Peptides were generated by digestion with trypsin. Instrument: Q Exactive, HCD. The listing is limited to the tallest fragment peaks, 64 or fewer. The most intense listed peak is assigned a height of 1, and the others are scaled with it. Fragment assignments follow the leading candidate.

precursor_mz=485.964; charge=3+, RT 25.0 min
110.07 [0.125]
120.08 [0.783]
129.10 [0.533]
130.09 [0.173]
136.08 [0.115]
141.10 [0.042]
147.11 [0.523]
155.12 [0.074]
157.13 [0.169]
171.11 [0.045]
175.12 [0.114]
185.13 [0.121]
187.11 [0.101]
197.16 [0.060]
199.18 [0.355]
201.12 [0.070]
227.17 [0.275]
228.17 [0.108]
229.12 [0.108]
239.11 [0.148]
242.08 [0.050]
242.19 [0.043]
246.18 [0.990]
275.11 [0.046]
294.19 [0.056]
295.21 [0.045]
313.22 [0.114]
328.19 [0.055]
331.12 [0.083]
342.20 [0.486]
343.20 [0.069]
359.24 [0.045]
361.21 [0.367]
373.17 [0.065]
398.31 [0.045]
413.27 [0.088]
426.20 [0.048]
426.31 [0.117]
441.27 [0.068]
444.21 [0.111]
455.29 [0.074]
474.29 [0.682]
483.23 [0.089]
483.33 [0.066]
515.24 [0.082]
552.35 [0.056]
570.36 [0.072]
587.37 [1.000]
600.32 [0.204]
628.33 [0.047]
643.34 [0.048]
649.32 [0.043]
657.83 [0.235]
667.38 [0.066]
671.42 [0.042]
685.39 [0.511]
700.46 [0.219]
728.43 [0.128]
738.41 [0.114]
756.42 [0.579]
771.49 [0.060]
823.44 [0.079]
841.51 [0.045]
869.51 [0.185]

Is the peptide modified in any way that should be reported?
Yes, specifically deamidation on N7.

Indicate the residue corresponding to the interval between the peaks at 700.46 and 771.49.
Spacing 71.03 -> alanine (A), residue mass 71.04.

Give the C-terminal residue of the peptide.
Lysine [K].

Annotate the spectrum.
129.10 y1-18 | 130.09 y1-17 | 147.11 y1 | 157.13 int. LA-28 | 171.11 int. IG | 185.13 int. LA | 199.18 int. II-28 | 201.12 int. LD-28 | 227.17 int. II | 228.17 y2-18 | 229.12 int. LD | 242.19 b2 | 246.18 y2 | 294.19 y5^2 | 295.21 b3-18 | 313.22 b3 | 328.19 int. LDV | 331.12 int. GSN(deam)A | 342.20 int. ILD | 343.20 b7^2 | 361.21 y3 | 373.17 int. IGSN(deam) | 398.31 a4 | 426.31 b4 | 441.27 int. ILDV | 455.29 int. IILD | 474.29 y4 | 483.33 b5 | 552.35 b6-18 | 570.36 b6 | 587.37 y5 | 667.38 b7-18 | 685.39 b7 | 700.46 y6 | 728.43 a8 | 738.41 b8-18 | 756.42 b8 | 771.49 y7 | 841.51 a9 | 869.51 b9

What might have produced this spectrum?
KLAIGSN(deam)AIILDVK
Estimated confidence: 99%
Competing matches: n/a